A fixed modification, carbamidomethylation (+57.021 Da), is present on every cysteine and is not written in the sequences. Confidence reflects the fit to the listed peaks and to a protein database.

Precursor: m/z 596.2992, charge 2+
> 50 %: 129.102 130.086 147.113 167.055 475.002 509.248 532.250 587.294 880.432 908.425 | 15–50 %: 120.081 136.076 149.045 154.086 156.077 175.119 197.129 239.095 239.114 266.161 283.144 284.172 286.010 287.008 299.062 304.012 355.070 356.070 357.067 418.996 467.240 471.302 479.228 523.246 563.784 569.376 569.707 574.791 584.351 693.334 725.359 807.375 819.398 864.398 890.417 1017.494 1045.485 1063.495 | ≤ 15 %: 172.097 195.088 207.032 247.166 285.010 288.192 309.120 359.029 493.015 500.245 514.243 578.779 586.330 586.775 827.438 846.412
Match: FYRPENTHK, 0.99
PTMs: none
Formula: C54H78N16O15
Matched intensity: 44%
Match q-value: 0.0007
Protein's organism: Homo sapiens
Residues the ladder does not order: F1-R3, P4-E5
Annotation:
* 120.081 = imm F
* 129.102 = y1-H2O
* 130.086 = y1-NH3
* 136.076 = imm Y
* 147.113 = y1
* 266.161 = y2-H2O
* 283.144 = a2
* 284.172 = y2
* 467.240 = b3
* 514.243 = b8-H2O^2
* 523.246 = b8^2
* 587.294 = precursor-H2O^2
* 693.334 = b5
* 725.359 = y6
* 807.375 = b6
* 880.432 = a7
* 890.417 = b7-H2O
* 908.425 = b7
* 1017.494 = a8
* 1045.485 = b8

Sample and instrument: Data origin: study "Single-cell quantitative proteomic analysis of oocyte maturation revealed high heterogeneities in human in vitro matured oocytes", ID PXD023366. Origin (species): Homo sapiens. Experimental condition: material: oocyte (single cell); time: metaphase II; treatment: in vitro maturation. Proteolysis was carried out with trypsin. Setup: Q Exactive HF, HCD.